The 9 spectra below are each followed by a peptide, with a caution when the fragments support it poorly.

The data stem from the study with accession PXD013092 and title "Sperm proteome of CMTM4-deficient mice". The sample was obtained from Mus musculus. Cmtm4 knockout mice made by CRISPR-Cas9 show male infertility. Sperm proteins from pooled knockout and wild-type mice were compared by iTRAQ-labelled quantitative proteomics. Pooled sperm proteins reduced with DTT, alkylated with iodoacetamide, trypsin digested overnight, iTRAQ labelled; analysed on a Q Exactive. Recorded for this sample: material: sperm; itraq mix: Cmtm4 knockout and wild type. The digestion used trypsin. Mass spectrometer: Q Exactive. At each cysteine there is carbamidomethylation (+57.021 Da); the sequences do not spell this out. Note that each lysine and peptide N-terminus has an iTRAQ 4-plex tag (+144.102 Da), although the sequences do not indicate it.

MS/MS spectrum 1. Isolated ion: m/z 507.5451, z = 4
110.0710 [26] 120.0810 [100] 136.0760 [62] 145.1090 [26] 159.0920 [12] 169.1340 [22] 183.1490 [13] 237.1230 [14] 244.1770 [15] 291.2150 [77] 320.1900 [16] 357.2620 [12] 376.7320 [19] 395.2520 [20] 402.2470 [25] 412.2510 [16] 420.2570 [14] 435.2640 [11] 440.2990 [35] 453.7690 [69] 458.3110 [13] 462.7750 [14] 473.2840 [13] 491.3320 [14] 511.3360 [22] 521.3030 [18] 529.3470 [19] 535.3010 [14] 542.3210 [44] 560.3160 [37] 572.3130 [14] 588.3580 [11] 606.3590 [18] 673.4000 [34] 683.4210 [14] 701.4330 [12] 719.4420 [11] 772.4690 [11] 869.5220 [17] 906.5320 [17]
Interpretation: IHFPLATYAPVISAE[-18.0106]K, probability 0.50; alternatively IHFPLATYAPVIS[-18.0106]AEK, probability 0.35
What each peak is (best match):
immonium H 110.0710
immonium F 120.0810
immonium Y 136.0760
cleaved tag 145.1090
y1 291.2150
b4 2+ 320.1900
b5 2+ 376.7320
b2 395.2520
y2 402.2470
b6 2+ 412.2510
y7 2+ 435.2640
b7-H2O 2+ 453.7690
b7 2+ 462.7750
y3 473.2840
b8-H2O 2+ 535.3010
b3 542.3210
y4 560.3160
y5 673.4000
y6 772.4690
y7 869.5220
b7-H2O 906.5320

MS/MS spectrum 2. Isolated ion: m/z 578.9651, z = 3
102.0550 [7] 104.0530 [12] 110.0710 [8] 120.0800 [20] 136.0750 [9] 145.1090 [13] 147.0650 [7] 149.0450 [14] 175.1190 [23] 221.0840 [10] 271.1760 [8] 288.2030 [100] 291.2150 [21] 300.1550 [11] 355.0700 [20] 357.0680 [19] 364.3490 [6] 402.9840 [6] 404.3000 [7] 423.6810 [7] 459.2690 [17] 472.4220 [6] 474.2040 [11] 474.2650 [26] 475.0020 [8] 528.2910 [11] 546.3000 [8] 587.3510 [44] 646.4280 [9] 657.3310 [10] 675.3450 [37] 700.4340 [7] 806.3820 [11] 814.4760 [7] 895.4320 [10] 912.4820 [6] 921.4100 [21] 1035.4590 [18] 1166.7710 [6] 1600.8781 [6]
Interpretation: SLNSEMDNILAN[+0.9840]LR, probability 0.99
Explained intensity: 67%; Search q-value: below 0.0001; From protein: Trifunctional enzyme subunit alpha, mitochondrial (Hadha, Q8BMS1); Taxon: Mus musculus
What each peak is:
immonium E 102.0550
immonium M 104.0530
cleaved tag 145.1090
y1 175.1190
y2-NH3 271.1760
y2 288.2030
int(LAN[+0.9840]) 300.1550
b3 459.2690
int(MDNI) 474.2040
y4 474.2650
b4-H2O 528.2910
b4 546.3000
y5 587.3510
b5-H2O 657.3310
b5 675.3450
y6 700.4340
b6 806.3820
y7 814.4760
y8-NH3 912.4820
b7 921.4100
b8 1035.4590

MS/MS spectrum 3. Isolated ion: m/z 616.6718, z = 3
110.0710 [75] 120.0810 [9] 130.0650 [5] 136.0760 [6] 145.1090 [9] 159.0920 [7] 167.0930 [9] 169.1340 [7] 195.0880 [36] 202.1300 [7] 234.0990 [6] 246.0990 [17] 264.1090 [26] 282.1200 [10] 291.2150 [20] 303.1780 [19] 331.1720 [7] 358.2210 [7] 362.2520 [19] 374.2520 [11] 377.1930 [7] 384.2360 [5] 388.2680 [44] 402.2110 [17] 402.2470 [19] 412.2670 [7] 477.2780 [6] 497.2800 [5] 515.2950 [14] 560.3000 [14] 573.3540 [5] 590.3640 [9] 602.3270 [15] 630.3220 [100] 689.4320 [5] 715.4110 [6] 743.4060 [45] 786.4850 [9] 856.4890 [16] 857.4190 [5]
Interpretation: NTLEWCLPVIDAK via the M+1 peak, probability 0.90
Explained intensity: 15%; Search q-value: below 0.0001; From protein: Coatomer subunit delta (Arcn1, Q5XJY5); Taxon: Mus musculus
What each peak is:
cleaved tag 145.1090
immonium W 159.0920
y1 291.2150
y2 362.2520
y3 477.2780
y4 590.3640
b4 602.3270
y5 689.4320
y6 786.4850

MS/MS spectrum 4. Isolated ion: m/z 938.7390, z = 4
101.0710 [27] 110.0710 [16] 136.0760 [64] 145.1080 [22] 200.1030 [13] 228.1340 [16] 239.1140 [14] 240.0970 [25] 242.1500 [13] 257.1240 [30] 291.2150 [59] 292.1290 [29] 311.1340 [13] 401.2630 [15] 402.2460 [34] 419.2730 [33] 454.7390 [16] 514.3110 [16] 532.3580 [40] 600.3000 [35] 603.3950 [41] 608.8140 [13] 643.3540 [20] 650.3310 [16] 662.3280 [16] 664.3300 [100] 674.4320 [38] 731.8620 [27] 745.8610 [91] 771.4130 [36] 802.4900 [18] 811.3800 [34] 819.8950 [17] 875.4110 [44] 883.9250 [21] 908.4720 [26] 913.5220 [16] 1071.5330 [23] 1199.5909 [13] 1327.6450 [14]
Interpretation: QLQEQHYQQYMQQLYQVQLAQQQAALQK via the M+1 peak, probability 0.95
Explained intensity: 86%; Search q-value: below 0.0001; From protein: Golgi resident protein GCP60 (Acbd3, Q8BMP6); Taxon: Mus musculus
What each peak is:
immonium Q 101.0710
immonium H 110.0710
immonium Y 136.0760
cleaved tag 145.1080
int(AQ) 200.1030
int(QV) 228.1340
int(LQ) 242.1500
int(QQ) 257.1240
y1 291.2150
int(YQ) 292.1290
y2-H2O 401.2630
y2-NH3 402.2460
y2 419.2730
b6 2+ 454.7390
b3 514.3110
y3 532.3580
b8 2+ 600.3000
y4 603.3950
b4 643.3540
b9 2+ 664.3300
y5 674.4320
b10 2+ 745.8610
b5 771.4130
y6 802.4900
b11 2+ 811.3800
b12 2+ 875.4110
b6 908.4720
y7-NH3 913.5220
b7 1071.5330
b8 1199.5909
b9 1327.6450

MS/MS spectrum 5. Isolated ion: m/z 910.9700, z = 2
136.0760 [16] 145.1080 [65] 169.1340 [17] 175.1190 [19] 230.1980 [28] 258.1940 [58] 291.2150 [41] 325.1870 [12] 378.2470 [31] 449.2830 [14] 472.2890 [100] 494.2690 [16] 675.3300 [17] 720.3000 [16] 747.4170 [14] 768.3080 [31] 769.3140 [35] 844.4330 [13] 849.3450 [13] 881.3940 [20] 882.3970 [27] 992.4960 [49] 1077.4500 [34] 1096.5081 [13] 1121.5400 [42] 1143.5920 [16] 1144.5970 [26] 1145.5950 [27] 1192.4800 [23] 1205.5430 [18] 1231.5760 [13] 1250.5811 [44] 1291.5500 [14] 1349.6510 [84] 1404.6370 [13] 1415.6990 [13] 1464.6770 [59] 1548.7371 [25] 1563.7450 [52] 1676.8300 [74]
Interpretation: LVDVEEMNYLASK, carrying a sodium ion in place of a proton (+21.982 Da) at an undetermined site, probability 0.90
From protein: Long-chain-fatty-acid--CoA ligase 1 (Acsl1, P41216); Taxon: Mus musculus
What each peak is:
immonium Y 136.0760
cleaved tag 145.1080
a1 230.1980
b1 258.1940
y1 291.2150
y2 378.2470
y3 449.2830
b3 472.2890
y10 2+ 675.3300
b8 1096.5081
y8 1121.5400
y9 1250.5811
y10 1349.6510
y11 1464.6770
y12 1563.7450

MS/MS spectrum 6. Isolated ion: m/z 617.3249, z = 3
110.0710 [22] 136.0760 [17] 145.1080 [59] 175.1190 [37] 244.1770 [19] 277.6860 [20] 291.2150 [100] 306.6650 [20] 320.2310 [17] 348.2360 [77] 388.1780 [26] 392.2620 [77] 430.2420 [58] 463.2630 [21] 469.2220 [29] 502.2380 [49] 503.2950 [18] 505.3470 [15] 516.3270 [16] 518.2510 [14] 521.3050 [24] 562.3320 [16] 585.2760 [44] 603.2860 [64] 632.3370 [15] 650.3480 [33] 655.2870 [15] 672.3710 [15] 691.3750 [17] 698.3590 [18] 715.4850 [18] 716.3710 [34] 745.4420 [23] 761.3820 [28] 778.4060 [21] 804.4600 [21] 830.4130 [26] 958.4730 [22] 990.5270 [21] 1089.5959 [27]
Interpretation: NQDTINQLQEETK via the M+1 peak, probability 0.99
Explained intensity: 52%; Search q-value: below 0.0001; From protein: Outer dynein arm-docking complex subunit 3 (ODAD3, Q8BSN3); Taxon: Mus musculus
What each peak is:
cleaved tag 145.1080
y1 291.2150
y2 392.2620
b3 502.2380
y3-H2O 503.2950
y3 521.3050
b4-H2O 585.2760
b4 603.2860
y4-H2O 632.3370
y4 650.3480
b5-H2O 698.3590
b5 716.3710
y5-NH3 761.3820
y5 778.4060
b6 830.4130
b7 958.4730

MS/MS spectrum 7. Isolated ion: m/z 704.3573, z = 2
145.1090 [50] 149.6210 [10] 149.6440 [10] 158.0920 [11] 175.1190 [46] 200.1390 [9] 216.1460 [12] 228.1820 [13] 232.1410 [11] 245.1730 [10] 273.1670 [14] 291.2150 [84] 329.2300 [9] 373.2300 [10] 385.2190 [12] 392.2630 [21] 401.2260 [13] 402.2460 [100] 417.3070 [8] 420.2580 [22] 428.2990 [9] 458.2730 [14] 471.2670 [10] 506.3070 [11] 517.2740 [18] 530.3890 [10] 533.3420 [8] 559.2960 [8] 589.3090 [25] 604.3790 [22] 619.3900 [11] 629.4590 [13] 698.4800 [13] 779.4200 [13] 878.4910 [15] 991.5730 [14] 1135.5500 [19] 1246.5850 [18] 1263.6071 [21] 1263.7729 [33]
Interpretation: QGATGFGQN[+0.9840]NIR, probability 0.99
Explained intensity: 40%; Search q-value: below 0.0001; From protein: 4-hydroxyphenylpyruvate dioxygenase-like protein (Hpdl, Q8K248); Taxon: Mus musculus
What each peak is:
cleaved tag 145.1090
y1-NH3 158.0920
y1 175.1190
a1 245.1730
b1 273.1670
a3 373.2300
y3-NH3 385.2190
b3 401.2260
y3 402.2460
y4 517.2740
b5 559.2960
y11 1135.5500

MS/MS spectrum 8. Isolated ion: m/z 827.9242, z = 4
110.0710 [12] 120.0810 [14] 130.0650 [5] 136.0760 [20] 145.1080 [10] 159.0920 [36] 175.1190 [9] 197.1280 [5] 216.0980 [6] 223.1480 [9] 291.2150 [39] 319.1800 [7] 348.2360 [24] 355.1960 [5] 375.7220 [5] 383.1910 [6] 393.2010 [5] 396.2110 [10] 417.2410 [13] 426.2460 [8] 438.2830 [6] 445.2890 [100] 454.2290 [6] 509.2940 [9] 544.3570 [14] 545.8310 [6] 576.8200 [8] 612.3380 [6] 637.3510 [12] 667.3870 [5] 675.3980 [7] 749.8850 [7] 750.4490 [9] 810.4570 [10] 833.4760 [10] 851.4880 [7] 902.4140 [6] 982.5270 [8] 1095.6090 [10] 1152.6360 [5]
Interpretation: GGHLQLTMLGAM[+15.9949]QVSQYGDLANWMVPGK via the M+2 peak, probability 0.95
Explained intensity: 82%; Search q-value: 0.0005
What each peak is:
immonium H 110.0710
immonium Y 136.0760
cleaved tag 145.1080
immonium W 159.0920
int(VP) 197.1280
int(SQ) 216.0980
y3 2+ 223.1480
y1 291.2150
b5 2+ 319.1800
y2 348.2360
b6 2+ 375.7220
b3 396.2110
b7-H2O 2+ 417.2410
b7 2+ 426.2460
y3 445.2890
b4 509.2940
y4 544.3570
b10 2+ 576.8200
b11 2+ 612.3380
b5 637.3510
y5 675.3980
b13 2+ 749.8850
b7-H2O 833.4760
b7 851.4880
b8 982.5270
b9 1095.6090
b10 1152.6360

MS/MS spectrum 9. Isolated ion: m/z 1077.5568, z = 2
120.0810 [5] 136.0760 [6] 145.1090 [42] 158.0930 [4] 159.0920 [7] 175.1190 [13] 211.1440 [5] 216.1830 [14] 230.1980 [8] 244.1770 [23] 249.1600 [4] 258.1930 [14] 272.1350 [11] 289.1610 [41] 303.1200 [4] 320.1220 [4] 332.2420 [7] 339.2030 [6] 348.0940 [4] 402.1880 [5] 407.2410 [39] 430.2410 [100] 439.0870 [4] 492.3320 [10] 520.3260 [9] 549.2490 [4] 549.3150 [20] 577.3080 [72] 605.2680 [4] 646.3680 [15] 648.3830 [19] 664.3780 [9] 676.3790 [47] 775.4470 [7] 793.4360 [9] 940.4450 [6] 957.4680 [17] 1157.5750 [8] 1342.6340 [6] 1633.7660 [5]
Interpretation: VYIGSFWAQPLQNTDNR via the M+1 peak, probability 0.90
Explained intensity: 47%; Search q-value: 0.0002; From protein: EH domain-containing protein 4 (Ehd4, Q9EQP2); Taxon: Mus musculus
What each peak is:
immonium F 120.0810
immonium Y 136.0760
cleaved tag 145.1090
y1-NH3 158.0930
immonium W 159.0920
y1 175.1190
a1 216.1830
b1 244.1770
y2-NH3 272.1350
y2 289.1610
int(QPL) 339.2030
b2 407.2410
a3 492.3320
b3 520.3260
b5-H2O 646.3680
b5 664.3780
b6-H2O 793.4360
y8-NH3 940.4450
y8 957.4680
y11 1342.6340
y14 1633.7660